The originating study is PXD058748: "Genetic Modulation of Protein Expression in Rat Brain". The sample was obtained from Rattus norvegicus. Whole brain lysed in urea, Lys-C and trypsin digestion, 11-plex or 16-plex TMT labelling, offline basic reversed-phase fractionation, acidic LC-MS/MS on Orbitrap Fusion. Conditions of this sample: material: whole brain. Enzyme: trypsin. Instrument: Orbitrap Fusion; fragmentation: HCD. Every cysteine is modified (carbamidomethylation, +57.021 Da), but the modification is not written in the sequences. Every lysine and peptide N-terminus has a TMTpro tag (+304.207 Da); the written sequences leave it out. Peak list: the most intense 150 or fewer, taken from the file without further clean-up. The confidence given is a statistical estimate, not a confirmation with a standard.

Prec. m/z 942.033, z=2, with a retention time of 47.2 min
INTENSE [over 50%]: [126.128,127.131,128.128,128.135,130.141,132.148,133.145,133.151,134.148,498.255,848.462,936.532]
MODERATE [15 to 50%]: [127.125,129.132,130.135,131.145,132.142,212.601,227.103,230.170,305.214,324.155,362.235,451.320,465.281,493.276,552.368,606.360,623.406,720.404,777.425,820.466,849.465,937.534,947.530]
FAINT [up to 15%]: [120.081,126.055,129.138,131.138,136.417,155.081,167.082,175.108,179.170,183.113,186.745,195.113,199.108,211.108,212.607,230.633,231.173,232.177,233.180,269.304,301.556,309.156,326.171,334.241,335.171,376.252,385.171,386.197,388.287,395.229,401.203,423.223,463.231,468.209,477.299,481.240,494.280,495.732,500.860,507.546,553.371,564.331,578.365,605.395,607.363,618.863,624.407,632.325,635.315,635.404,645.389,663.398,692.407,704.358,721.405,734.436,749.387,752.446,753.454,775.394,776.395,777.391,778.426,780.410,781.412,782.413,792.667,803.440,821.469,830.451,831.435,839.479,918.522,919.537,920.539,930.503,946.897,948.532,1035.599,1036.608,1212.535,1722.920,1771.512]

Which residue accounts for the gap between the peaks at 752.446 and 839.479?
The two peaks differ by 87.033; this matches serine (S), residue mass 87.032.

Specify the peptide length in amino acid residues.
A total of 13 residues.

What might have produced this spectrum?
GMLNGAVPSEATK [99%]

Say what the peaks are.
- reporter, 133.145
- reporter, 134.148
- reporter, 126.128
- b6, 848.462
- reporter, 128.128
- reporter, 127.131
- reporter, 133.151
- y6, 936.532
- reporter, 130.141
- reporter, 128.135
- reporter, 132.148
- reporter, 129.132
- reporter, 131.145
- reporter, 132.142
- b2, 493.276
- y1, 451.320
- b1, 362.235
- b7, 947.530
- b5, 777.425
- reporter, 127.125
- a6, 820.466
- y2, 552.368
- b4, 720.404
- b3, 606.360
- y6 isotope, 937.534
- b6 isotope, 849.465
- y3, 623.406
- whole tag, 305.214
- a2, 465.281
- reporter, 130.135
- reporter, 131.138
- reporter, 129.138
- a7, 919.537
- a3, 578.365
- y6-H2O, 918.522
- b7 isotope, 948.532
- b5 isotope, 778.426
- y7, 1035.599
- b7-NH3, 930.503
- int PSEA, 385.171
- y4, 752.446
- b6-NH3, 831.435
- a6 isotope, 821.469
- a7 isotope, 920.539
- a1, 334.241
- b4 isotope, 721.405
- y4-H2O, 734.436
- b3 isotope, 607.363
- y3 isotope, 624.407
- a4, 692.407
- y2 isotope, 553.371
- y3-H2O, 605.395
- y7 isotope, 1036.608
- b6-H2O, 830.451
- y4 isotope, 753.454
- b2 isotope, 494.280
- y5, 839.479

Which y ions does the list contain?
y1, y2, y3, y4, y5, y6 and y7.

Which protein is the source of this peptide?
Isoform 2 of Sodium- and chloride-dependent glycine transporter 1 (Slc6a9, P28572-1), residues 8 to 20.

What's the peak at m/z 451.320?
It is y1 at m/z 451.320: the last residue (K), charge 1+.